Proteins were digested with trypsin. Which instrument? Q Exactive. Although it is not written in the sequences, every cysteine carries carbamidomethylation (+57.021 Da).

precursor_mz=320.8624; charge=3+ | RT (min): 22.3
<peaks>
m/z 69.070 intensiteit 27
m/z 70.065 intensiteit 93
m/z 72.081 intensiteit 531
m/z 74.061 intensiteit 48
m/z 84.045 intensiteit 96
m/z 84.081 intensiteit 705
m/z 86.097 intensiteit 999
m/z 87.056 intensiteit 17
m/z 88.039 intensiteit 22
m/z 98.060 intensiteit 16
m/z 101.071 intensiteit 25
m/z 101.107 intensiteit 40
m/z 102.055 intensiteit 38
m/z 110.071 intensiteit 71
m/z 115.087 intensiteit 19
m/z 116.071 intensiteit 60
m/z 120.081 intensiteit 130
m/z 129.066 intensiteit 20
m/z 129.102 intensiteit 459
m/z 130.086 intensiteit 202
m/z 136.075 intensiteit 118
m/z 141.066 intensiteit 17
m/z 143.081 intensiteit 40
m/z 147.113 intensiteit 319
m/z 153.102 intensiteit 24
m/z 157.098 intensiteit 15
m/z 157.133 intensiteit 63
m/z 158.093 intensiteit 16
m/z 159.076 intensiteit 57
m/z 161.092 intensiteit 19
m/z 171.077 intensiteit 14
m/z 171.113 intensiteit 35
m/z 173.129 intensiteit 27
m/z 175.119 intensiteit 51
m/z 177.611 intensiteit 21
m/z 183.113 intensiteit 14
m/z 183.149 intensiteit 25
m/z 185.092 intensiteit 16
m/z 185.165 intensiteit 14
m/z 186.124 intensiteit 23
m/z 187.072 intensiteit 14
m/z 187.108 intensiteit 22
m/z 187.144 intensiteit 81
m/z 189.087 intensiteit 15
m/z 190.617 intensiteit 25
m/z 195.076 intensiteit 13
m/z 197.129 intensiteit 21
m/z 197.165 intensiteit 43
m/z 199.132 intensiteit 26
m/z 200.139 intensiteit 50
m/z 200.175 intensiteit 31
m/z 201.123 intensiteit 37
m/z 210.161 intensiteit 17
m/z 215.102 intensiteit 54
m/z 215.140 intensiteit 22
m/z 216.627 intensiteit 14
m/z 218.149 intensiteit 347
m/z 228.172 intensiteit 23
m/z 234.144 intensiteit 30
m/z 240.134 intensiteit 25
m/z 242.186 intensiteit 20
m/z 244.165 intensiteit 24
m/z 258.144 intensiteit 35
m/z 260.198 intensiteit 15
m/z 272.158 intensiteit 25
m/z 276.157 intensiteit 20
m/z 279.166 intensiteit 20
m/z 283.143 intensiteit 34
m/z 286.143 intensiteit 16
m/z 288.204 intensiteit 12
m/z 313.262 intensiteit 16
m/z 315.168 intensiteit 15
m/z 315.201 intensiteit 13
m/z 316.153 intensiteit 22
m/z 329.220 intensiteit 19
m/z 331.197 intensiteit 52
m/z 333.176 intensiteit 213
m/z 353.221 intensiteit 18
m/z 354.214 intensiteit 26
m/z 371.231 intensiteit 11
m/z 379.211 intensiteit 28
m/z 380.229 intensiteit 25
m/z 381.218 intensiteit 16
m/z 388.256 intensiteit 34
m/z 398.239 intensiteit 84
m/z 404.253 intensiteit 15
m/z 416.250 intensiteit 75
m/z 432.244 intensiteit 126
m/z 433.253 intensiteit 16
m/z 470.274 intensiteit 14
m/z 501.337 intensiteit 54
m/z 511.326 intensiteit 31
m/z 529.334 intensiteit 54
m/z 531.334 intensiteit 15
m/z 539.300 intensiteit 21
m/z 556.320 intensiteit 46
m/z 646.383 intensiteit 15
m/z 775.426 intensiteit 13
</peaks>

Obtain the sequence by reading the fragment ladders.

Precursor m/z 320.8624 at 3+ works out to 959.565 Da neutral mass.

y fragments, read from the C-terminus, starting with one water and one proton (19.018):
y1 147.113: +128.095 = K
y2 218.149: +71.036 = A
y3 333.176: +115.027 = D
y4 432.244: +99.068 = V
Last y ion to MH+: 528.33 = an unread stretch

b series, read from the N-terminus, beginning at a proton (1.007):
b2 228.172: +227.165 = a gap that could be K + V
b3 329.220: +101.048 = T
b4 416.250: +87.030 = S
b5 529.334: +113.084 = L/I

So far the sequence reads [gap 227.165]TSLVDAK, with masses in place of the unread parts. I and L are not distinguished.

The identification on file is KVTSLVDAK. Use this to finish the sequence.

The gap of 227.165 is KV, calculated 227.163.
Calculated mass 959.565 Da; observed 959.565 Da.

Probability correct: 99%
Fragment annotation: 86.097 [immonium L/I], 84.081 [immonium K-NH3], 72.081 [immonium V], 129.102 [y_1-H2O], 218.149 [y_2], 147.113 [y_1], 333.176 [y_3], 130.086 [y_1-NH3], 432.244 [y_4], 398.239 [b_4-H2O], 416.250 [b_4], 159.076 [internal DA-CO], 529.334 [b_5], 215.102 [internal VD], 501.337 [a_5], 200.139 [y_2-H2O], 74.061 [y_1²⁺], 101.107 [a_1], 201.123 [y_2-NH3], 388.256 [a_4], 511.326 [b_5-H2O], 200.175 [a_2], 228.172 [b_2], 88.039 [immonium D], 316.153 [y_3-NH3], 187.108 [internal VD-CO], 161.092 [internal TS-CO], 329.220 [b_3], 210.161 [b_2-H2O], 315.168 [y_3-H2O], 189.087 [internal TS], 187.072 [internal DA], 216.627 [y_4²⁺], 171.077 [internal TS-H2O]